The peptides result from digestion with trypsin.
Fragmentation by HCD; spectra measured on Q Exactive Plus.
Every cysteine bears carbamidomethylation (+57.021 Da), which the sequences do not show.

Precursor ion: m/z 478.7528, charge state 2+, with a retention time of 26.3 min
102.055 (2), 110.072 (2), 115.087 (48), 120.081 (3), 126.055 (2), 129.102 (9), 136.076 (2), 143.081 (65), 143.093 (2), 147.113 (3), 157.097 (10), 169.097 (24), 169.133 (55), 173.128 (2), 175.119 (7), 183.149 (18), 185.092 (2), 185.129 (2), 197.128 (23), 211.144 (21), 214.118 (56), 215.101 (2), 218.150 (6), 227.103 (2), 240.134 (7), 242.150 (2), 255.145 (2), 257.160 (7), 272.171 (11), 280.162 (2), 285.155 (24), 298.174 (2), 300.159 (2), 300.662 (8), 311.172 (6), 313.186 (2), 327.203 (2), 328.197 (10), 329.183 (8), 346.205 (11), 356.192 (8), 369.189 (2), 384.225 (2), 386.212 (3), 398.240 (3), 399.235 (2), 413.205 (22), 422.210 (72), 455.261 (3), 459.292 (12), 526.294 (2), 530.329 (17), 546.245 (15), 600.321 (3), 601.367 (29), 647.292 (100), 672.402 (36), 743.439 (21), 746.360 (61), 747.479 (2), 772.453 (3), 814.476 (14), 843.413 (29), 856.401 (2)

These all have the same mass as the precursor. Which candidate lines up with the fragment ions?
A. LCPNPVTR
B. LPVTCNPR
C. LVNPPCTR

B: LPVTCNPR.

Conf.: firm, 99%
Labelled peaks: y5 at 647.292, y7(2+) at 422.210, y6 at 746.360, y7 at 843.413, y7-H2O(2+) at 413.205, b2 at 211.144, a2 at 183.149, y4 at 546.245, y2 at 272.171, y1 at 175.119, y3 at 386.212, y2-NH3 at 255.145, y3-NH3 at 369.189, int. PVT at 298.174
Probably mixed in: AAAAAAALQAK [z=2] - b2 at 143.081, y1 at 147.113, b3 at 214.118, y2 at 218.150, b4 at 285.155, y3 at 346.205, b5 at 356.192, y4 at 459.292, y5 at 530.329, y6 at 601.367, y7 at 672.402, y8 at 743.439, y9 at 814.476